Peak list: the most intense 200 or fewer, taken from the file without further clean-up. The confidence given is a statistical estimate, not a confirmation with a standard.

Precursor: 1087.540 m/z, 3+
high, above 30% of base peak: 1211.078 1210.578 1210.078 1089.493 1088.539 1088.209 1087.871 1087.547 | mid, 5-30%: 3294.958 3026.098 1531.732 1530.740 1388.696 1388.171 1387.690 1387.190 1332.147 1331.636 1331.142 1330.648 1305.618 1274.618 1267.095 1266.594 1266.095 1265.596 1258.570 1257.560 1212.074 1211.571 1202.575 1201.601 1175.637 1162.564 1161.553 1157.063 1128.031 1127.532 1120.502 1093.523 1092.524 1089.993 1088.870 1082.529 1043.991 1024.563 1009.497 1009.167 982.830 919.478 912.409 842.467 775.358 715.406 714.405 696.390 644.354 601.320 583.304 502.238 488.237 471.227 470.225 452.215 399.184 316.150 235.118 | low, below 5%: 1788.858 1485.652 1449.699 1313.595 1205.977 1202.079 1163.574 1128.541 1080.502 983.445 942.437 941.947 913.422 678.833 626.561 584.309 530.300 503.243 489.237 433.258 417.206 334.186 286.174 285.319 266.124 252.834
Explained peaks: 1210.58 is y21^2+i, 1211.08 is y21^2+2i, 1210.08 is y21^2, 1331.14 is y23^2+i, 1211.57 is y21^2+3i, 583.30 is b6-H2O, 601.32 is b6, 470.23 is b5-H2O, 488.24 is b5, 1331.64 is y23^2+2i, 1265.60 is y22-NH3^2, 1266.59 is y22-NH3^2+2i, 1330.65 is y23^2, 1266.10 is y22-NH3^2+i, 714.41 is b7, 1387.69 is y24^2+i, 775.36 is y6, 1267.10 is y22-NH3^2+3i, 235.12 is int(PH), 696.39 is b7-H2O, 1387.19 is y24^2, 502.24 is y4, 1161.55 is y20^2, 1332.15 is y23^2+3i, 1120.50 is y9, 1175.64 is b11, 715.41 is b7+i, 316.15 is b3, 1530.74 is y27^2, 842.47 is b8, 1258.57 is y10+i, 399.18 is b4-H2O, 471.23 is b5-H2O+i, 912.41 is y7, 1257.56 is y10, 1485.65 is y12, 433.26 is int(PHVV), 503.24 is y4+i, 678.83 is y11^2, 489.24 is b5+i, 983.45 is y8, 584.31 is b6-H2O+i, 286.17 is int(TAL), 334.19 is int(PHV), 266.12 is int(HQ)
Candidate sequences:
- SLDTALLQPHVVAQSSQEVHHAHC[+57.0215]LHQAF	confident
Elemental formula: C142H218N44O43S
From protein: Ubiquitin-like modifier-activating enzyme 7 (UBA7, P41226)
Taxon: Homo sapiens
Observed mass: 3259.598 Da
Order not fixed by the main ion series: S1-L2, T4-A5, H10-V11, V12-Q17, C24-L25, H26-F29

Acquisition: In terms of species, the sample is from Homo sapiens. Recorded for this sample: material: peripheral blood mononuclear cell nuclear extract; treatment: none (nuclear proteome); extract: nuclear extract, FASP digest; method: label-free, SAX fractionation; fraction: SAX pH 6. Ions fragmented via HCD.